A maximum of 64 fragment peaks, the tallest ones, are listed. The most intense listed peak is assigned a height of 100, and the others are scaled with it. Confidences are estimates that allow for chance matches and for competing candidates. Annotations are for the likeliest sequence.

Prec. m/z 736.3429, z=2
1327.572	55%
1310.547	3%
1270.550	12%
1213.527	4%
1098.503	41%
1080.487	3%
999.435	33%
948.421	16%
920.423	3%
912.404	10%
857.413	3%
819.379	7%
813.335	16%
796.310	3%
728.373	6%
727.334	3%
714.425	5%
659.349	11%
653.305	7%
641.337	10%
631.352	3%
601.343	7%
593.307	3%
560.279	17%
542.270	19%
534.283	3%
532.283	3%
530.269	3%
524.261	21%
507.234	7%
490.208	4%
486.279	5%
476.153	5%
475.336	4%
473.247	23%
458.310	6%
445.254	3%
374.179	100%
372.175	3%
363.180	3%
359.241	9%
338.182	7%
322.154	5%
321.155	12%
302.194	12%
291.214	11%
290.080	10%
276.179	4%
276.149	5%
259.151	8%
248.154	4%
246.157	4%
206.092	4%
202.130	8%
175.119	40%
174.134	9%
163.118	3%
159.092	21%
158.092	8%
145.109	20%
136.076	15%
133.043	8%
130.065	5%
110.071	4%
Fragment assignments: 133.043 [Imm-C(cam)], 136.076 [Imm-Y], 145.109 [whole tag], 158.092 [y1-NH3], 159.092 [Imm-W], 174.134 [a1], 175.119 [y1], 202.130 [b1], 259.151 [b2], 290.080 [internal C[Carbamidomethyl]E], 321.155 [y2-NH3], 338.182 [y2], 374.179 [b3], 445.254 [a4], 473.247 [b4], 507.234 [y3-NH3], 524.261 [y3], 532.283 [a5], 542.270 [b5-H2O], 560.279 [b5], 631.352 [a6], 641.337 [b6-H2O], 653.305 [y4], 659.349 [b6], 727.334 [parent-H2O++], 796.310 [y5-NH3], 813.335 [y5], 819.379 [b7], 912.404 [y6], 920.423 [a8], 948.421 [b8], 999.435 [y7], 1080.487 [y8-H2O], 1098.503 [y8], 1213.527 [y9], 1270.550 [y10]
Candidate peptides: {"[iTRAQ4plex]-GGDVSVC[Carbamidomethyl]EWYR": 0.99}
Modifications: an iTRAQ 4-plex tag on the N-terminus and carbamidomethylation on C7 | Molecular formula: C61[13C]3H94N17[15N]O20S | Calculated mass: 1470.6683 Da | Precursor error: +2.0 ppm | Bonds covered: 10 of 10 | Protein's organism: Mus musculus | Observed mass: 1470.671 Da

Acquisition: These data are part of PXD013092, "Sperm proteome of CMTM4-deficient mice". Sample origin: Mus musculus. Conditions of this sample: material: sperm; itraq mix: Cmtm4 knockout and wild type. enzyme=trypsin. Instrument = Q Exactive.